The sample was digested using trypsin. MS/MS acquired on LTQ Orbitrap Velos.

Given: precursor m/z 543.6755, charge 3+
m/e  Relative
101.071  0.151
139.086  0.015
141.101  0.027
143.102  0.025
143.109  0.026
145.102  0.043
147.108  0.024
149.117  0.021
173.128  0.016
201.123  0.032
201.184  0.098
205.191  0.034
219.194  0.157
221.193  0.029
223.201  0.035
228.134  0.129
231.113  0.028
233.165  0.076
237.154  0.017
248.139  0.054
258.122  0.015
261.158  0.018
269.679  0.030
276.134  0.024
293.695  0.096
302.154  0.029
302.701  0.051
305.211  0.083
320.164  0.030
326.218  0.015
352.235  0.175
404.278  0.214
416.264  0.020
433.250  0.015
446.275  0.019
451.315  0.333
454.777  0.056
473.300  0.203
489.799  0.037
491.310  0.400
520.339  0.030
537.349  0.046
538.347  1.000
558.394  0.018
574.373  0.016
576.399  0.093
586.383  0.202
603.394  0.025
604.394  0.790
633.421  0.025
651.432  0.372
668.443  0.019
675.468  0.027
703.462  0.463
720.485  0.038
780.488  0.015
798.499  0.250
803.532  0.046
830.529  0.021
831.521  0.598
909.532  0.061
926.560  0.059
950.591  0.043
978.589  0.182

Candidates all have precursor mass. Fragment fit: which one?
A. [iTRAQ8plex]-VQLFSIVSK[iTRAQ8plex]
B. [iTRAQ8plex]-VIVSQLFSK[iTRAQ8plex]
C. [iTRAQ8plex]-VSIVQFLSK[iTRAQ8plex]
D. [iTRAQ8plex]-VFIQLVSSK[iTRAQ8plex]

Best fit: C
b and y ions matched to peaks: 4 for A, 8 for B, 13 for C and 4 for D.

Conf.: near certain, 99%
Peak assignments: y1 +K[iTRAQ8plex] = 451.315; y2 +S = 538.347; y2(2+) = 269.679; y3 +L = 651.432; y3(2+) = 326.218; y4 +F = 798.499; y5 +Q = 926.560; b1 +[iTRAQ8plex]-V = 404.278; b2 +S = 491.310; b3 +I = 604.394; b4 +V = 703.462; b5 +Q = 831.521; b6 +F = 978.589; y2-H2O = 520.339; y3-H2O = 633.421; y4-H2O = 780.488; y5-NH3 = 909.532; y5-H2O(2+) = 454.777; b2-H2O = 473.300; b3-H2O = 586.383; a3 = 576.399; a4 = 675.468; a6 = 950.591; SI-CO internal = 173.128; SI internal = 201.123; VQ internal = 228.134; FL-CO internal = 233.165; QF-CO internal = 248.139; FL internal = 261.158; QF internal = 276.134; immonium Q = 101.071; whole tag = 305.211